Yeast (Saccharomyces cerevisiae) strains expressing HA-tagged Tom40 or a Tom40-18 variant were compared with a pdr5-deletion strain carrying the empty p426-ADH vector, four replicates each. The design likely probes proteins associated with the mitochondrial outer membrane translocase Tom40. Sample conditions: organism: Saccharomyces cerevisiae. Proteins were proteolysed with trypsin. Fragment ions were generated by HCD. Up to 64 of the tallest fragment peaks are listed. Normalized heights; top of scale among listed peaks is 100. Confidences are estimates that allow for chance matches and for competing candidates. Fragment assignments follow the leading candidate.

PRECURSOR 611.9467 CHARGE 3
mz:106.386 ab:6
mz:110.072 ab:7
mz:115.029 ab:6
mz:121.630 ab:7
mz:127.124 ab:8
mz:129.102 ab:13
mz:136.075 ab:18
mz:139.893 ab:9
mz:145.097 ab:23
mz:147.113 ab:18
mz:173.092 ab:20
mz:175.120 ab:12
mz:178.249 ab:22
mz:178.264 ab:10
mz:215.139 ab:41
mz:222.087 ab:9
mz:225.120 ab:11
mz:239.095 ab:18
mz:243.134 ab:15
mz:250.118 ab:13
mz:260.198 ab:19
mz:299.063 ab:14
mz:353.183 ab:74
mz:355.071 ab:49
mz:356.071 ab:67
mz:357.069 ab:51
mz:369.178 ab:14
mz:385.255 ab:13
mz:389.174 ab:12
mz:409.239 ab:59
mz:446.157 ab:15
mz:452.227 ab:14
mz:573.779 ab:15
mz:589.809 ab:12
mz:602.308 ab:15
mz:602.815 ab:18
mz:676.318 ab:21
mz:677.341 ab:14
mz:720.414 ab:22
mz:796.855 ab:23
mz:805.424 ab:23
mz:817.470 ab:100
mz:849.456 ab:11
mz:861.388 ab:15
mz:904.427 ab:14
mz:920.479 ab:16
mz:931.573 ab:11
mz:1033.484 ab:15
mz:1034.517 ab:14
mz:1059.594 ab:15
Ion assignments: 110.072 is Imm-H, 136.075 is Imm-Y, 175.120 is y1, 215.139 is a2, 225.120 is b2-H2O, 243.134 is b2, 452.227 is y3, 573.779 is y9(2+), 676.318 is y5, 904.427 is y7, 1033.484 is y8
Match: LEDNTDLEDISHNYR (0.99)
Error: +0.3 ppm
Intensity explained: 17%
Cleavages seen: 7 of 14
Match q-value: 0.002
Residues whose order the peaks leave open: L1-E2, D3-D6, D9-I10, S11-H12, N13-Y14